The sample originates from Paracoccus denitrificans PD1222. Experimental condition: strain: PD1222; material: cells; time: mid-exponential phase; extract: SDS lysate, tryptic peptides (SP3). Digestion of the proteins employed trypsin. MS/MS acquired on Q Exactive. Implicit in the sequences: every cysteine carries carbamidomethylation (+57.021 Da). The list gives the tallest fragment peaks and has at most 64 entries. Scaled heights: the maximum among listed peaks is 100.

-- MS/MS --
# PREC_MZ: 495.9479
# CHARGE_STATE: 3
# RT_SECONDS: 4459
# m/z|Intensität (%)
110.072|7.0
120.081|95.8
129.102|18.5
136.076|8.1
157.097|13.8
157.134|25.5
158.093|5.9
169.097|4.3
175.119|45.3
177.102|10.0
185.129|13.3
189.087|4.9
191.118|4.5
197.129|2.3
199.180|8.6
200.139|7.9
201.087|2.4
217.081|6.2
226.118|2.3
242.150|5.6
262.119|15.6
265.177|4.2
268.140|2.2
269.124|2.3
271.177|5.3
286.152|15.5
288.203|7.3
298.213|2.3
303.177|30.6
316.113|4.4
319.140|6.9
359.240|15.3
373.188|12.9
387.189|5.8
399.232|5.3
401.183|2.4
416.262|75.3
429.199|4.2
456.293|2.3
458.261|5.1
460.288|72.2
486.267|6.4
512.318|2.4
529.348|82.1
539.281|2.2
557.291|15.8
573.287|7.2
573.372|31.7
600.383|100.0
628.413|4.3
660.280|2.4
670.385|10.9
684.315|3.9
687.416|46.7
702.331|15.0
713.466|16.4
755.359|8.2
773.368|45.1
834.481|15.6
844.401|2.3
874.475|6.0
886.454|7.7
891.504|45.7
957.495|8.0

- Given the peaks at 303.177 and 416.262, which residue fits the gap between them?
  Measured gap 113.085 versus residue mass 113.084: a match to leucine or isoleucine (L/I).

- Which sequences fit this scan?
  SEKLDEALALIQR (high, 99%)

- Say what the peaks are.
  [(600.383, "y5"), (529.348, "y4"), (416.262, "y3"), (175.119, "y1"), (773.368, "b7"), (303.177, "y2"), (157.134, "internal-AL-28"), (713.466, "y6"), (286.152, "y2-17"), (702.331, "b6"), (185.129, "internal-AL"), (755.359, "b7-18"), (957.495, "b9"), (886.454, "b8"), (573.287, "b5"), (217.081, "b2"), (158.093, "y1-17"), (387.189, "b7(2+)"), (242.150, "internal-IQ"), (399.232, "y3-17"), (458.261, "b4"), (189.087, "a2"), (316.113, "internal-DEA"), (265.177, "y4(2+)"), (429.199, "internal-LDEA"), (684.315, "b6-18"), (201.087, "internal-EA"), (512.318, "y4-17"), (298.213, "internal-LAL")]